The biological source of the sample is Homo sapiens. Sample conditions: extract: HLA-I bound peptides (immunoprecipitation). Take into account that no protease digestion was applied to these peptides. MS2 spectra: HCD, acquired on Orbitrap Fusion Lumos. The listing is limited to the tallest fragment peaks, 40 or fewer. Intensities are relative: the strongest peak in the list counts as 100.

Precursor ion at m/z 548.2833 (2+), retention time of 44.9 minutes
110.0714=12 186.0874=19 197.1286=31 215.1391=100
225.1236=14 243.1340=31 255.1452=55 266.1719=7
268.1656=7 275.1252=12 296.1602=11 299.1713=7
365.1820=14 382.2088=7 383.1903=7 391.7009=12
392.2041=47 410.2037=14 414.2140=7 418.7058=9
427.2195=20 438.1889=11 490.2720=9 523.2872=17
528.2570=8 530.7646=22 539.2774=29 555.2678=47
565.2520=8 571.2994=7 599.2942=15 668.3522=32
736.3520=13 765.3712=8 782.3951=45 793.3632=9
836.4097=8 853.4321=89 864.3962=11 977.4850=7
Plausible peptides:
- ELANLYHHV: 99%
Calculated mass: 1094.5509 Da
Mass error: +1.1 ppm
Matched intensity: 80%
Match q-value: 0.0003
From protein: Protein bicaudal D homolog 2 (BICD2, Q8TD16)
Location: 533-541
Organism: Homo sapiens
Annotated peaks: 215.1391 a2, 853.4321 y7, 255.1452 y2, 392.2041 y3, 555.2678 y4, 782.3951 y6, 668.3522 y5, 243.1340 b2, 539.2774 parent-H2O(2+), 427.2195 y7(2+), 186.0874 internal AN, 523.2872 b5-H2O, 410.2037 b4-H2O, 225.1236 b2-H2O, 275.1252 internal HH, 391.7009 y6(2+), 110.0714 H immonium, 296.1602 b3-H2O, 438.1889 internal YHH, 418.7058 y7-NH3(2+), 836.4097 y7-NH3, 528.2570 internal NLYH, 765.3712 y6-NH3, 383.1903 y6-NH3(2+), 414.2140 internal LYH, 299.1713 internal LAN